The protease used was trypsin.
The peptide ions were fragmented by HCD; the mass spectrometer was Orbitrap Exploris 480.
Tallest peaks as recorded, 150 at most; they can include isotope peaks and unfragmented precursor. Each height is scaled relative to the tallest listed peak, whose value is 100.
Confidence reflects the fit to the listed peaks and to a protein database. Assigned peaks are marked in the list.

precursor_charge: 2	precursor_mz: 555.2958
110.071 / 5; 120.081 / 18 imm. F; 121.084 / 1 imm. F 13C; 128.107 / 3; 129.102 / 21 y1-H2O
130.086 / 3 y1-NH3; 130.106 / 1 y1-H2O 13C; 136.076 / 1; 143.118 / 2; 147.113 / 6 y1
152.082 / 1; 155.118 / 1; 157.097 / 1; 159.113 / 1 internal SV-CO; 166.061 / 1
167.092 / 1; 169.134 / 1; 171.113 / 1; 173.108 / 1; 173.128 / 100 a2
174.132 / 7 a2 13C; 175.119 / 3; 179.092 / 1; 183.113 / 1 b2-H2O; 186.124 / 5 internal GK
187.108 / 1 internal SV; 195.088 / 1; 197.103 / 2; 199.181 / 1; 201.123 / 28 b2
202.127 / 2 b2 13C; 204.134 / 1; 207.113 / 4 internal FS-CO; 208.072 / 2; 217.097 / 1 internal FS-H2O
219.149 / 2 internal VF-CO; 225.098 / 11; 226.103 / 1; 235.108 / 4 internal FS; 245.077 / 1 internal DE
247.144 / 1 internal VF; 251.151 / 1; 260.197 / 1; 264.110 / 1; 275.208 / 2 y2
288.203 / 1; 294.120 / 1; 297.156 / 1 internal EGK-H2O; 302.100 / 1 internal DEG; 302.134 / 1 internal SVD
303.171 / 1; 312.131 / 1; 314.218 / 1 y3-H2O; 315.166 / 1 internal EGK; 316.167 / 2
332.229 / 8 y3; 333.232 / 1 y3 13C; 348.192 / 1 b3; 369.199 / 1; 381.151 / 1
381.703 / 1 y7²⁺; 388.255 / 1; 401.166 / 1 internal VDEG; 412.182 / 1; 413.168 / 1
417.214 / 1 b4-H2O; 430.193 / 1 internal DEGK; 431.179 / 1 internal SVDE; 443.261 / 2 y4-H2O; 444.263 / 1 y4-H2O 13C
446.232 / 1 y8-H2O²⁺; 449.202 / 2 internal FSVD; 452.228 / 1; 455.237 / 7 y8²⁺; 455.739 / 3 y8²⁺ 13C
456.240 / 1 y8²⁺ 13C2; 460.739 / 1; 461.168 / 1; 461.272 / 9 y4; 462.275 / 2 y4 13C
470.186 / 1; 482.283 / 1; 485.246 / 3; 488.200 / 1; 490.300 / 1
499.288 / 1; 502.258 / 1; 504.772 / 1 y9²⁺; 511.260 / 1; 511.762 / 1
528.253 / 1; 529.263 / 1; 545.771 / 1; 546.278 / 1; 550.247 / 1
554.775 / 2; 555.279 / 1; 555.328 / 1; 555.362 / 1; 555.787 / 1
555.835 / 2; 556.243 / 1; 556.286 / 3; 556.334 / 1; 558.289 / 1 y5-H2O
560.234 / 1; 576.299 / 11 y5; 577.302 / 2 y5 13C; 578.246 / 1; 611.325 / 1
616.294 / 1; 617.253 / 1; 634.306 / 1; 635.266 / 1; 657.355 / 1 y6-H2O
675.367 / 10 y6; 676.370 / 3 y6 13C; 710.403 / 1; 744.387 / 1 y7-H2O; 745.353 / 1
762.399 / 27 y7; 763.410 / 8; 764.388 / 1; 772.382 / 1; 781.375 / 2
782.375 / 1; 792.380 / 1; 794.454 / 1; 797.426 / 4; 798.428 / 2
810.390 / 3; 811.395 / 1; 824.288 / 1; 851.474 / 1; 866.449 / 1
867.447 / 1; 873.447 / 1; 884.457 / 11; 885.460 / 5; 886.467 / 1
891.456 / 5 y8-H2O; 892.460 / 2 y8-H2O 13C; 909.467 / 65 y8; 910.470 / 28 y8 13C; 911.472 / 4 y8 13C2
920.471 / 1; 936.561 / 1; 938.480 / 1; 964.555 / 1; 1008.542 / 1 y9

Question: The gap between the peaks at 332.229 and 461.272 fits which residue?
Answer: The spacing comes out at 129.043. That corresponds to glutamate (E), residue mass 129.043.

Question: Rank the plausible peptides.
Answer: TVFSVDEGKK
Chance of being right: 99%

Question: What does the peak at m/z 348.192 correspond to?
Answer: The signal at m/z 348.192 is annotated b3: the first 3 residues (TVF), charge 1+.

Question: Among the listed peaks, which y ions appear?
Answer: y1, y2, y3, y4, y5, y6, y7, y8 and y9.